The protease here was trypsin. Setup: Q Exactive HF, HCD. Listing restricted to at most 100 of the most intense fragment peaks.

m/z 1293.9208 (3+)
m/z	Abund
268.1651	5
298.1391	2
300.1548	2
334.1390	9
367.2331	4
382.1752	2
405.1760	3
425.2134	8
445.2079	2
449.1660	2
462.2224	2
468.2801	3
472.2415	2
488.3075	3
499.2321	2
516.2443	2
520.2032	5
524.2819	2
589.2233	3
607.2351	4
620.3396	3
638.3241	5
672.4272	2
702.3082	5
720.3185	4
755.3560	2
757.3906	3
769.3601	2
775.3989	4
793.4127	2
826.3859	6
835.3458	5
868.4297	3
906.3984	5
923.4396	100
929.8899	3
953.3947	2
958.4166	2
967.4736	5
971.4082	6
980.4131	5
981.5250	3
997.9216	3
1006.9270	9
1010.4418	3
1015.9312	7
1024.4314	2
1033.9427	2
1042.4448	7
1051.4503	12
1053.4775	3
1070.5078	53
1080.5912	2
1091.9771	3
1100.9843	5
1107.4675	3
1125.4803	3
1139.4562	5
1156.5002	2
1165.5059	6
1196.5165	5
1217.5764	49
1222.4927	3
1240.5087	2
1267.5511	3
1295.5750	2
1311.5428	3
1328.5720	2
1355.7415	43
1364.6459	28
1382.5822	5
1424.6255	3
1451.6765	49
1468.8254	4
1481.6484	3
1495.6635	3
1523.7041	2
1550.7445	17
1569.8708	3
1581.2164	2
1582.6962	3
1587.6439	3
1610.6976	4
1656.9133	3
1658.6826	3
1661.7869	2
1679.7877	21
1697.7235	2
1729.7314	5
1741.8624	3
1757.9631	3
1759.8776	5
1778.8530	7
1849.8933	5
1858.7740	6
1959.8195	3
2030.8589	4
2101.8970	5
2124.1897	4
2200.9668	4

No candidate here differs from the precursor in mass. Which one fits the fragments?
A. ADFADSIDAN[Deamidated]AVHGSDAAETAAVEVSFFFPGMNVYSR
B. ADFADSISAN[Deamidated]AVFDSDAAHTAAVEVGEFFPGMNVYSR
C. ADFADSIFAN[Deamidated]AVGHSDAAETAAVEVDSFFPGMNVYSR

Option: A; peptide: ADFADSIDAN[Deamidated]AVHGSDAAETAAVEVSFFFPGMNVYSR.

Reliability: 90%
Marked peaks:
ion	m/z
int(IDA)	300.1548
b3+	334.1390
int(SFF)	382.1752
b4+	405.1760
y3+	425.2134
int(DFAD)	449.1660
y8++	462.2224
int(PGMNV)	499.2321
b5+	520.2032
y4+	524.2819
b6-H2O+	589.2233
b6+	607.2351
y5+	638.3241
b7-H2O+	702.3082
b7+	720.3185
y6+	769.3601
y7+	826.3859
b8+	835.3458
y8+	923.4396
b19++	929.8899
b20-H2O++	971.4082
b20++	980.4131
b21-H2O++	1006.9270
b21++	1015.9312
b22-H2O++	1042.4448
b22++	1051.4503
y9-NH3+	1053.4775
y9+	1070.5078
b23-H2O++	1091.9771
b23++	1100.9843
b24-H2O++	1156.5002
b24++	1165.5059
y10+	1217.5764
b13-NH3+	1311.5428
b13+	1328.5720
y11+	1364.6459
y12+	1451.6765
y13+	1550.7445
b16+	1587.6439
b17+	1658.6826
y14-H2O+	1661.7869
y14+	1679.7877
b18+	1729.7314
y15+	1778.8530
y16+	1849.8933
b19+	1858.7740
b20+	1959.8195
b21+	2030.8589
b22+	2101.8970
b23+	2200.9668